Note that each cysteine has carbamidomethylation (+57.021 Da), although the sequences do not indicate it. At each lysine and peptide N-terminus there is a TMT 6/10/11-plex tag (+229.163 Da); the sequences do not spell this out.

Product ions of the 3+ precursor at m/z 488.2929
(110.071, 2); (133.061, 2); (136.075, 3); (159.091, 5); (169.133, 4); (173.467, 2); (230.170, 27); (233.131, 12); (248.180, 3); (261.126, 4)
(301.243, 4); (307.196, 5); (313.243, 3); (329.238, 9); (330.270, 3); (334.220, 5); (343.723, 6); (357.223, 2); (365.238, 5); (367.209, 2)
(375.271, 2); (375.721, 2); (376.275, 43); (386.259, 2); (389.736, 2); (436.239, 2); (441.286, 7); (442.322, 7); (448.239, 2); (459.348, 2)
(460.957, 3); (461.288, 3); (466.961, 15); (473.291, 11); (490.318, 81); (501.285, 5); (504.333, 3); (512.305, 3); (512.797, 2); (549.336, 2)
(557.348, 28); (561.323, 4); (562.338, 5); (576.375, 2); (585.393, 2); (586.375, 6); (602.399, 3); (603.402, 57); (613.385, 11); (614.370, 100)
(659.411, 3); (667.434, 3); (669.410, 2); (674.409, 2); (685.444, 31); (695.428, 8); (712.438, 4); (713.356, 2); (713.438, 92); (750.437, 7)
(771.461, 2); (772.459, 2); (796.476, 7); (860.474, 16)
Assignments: y(1) 376.275, y(2) 490.318, y(3) 603.402, y(4) 750.437, y(4)^2+ 375.721, b(1) 329.238, b(2) 442.322, b(3) 557.348, b(4) 614.370, b(5) 713.438, b(6) 860.474, y(2)-NH3 473.291, y(3)-H2O 585.393, y(3)-NH3 586.375, y(4)-CH4SO^2+ 343.723, y(4)-NH3^2+ 367.209, b(5)-H2O 695.428, b(6)-CH4SO 796.476, a(1) 301.243, a(5) 685.444, parent-CH4SO^3+ 466.961, int M[Oxidation]L-CO 233.131, int M[Oxidation]L 261.126, cleaved tag 230.170
Assignment: VLDGVM[Oxidation]LNK - 0.99
PTMs: oxidation on M6 | Precursor error: -4.2 ppm | Matched intensity: 82% | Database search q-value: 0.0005 | Precursor neutral mass: 1461.857 Da | Order taken from the database: none

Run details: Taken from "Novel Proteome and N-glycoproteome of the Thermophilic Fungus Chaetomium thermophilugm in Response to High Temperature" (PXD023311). This sample is of Thermochaetoides thermophila origin. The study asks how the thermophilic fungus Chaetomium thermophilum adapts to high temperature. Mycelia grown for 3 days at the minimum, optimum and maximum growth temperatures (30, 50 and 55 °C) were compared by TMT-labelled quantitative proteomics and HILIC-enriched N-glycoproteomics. The proteins had been digested by trypsin. Which instrument and fragmentation? Q Exactive Plus and HCD.